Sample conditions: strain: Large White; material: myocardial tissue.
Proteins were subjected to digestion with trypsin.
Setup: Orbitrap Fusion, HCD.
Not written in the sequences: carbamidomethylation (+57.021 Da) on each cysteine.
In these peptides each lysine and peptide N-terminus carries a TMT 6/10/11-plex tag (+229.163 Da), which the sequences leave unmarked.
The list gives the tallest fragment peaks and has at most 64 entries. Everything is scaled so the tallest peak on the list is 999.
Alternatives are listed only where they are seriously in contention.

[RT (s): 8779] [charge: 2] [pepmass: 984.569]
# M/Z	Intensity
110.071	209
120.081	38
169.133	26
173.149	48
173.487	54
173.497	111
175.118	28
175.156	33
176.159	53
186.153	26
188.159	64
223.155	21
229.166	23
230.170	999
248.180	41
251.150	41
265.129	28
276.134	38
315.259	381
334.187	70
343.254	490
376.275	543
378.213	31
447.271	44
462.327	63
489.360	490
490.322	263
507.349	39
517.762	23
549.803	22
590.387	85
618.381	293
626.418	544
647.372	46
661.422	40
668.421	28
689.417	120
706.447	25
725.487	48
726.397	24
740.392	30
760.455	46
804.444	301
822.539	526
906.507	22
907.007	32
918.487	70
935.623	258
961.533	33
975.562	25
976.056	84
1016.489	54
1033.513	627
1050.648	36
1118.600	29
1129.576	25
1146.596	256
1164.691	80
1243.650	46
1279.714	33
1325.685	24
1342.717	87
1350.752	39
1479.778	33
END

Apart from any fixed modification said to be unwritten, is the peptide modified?
No, nothing to report.

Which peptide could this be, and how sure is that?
{"IFQADNDLPVHLK": "confident, 99%"}

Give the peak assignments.
m/z 376.275: y1
m/z 489.360: y2
m/z 626.418: y3
m/z 725.487: y4
m/z 822.539: y5
m/z 935.623: y6
m/z 1050.648: y7
m/z 1164.691: y8
m/z 1279.714: y9
m/z 1350.752: y10
m/z 343.254: b1
m/z 490.322: b2
m/z 618.381: b3
m/z 689.417: b4
m/z 804.444: b5
m/z 918.487: b6
m/z 1033.513: b7
m/z 1146.596: b8
m/z 1243.650: b9
m/z 1342.717: b10
m/z 1479.778: b11
m/z 740.392: b11(2+)
m/z 1016.489: b7-NH3
m/z 1129.576: b8-NH3
m/z 1325.685: b10-NH3
m/z 315.259: a1
m/z 462.327: a2
m/z 590.387: a3
m/z 661.422: a4
m/z 1118.600: a8
m/z 975.562: prec-H2O(2+)
m/z 976.056: prec-NH3(2+)
m/z 223.155: int(HL-CO)
m/z 251.150: int(HL)
m/z 276.134: int(FQ)
m/z 334.187: int(PVH)
m/z 447.271: int(LPVH)
m/z 110.071: Imm-H
m/z 120.081: Imm-F
m/z 230.170: whole tag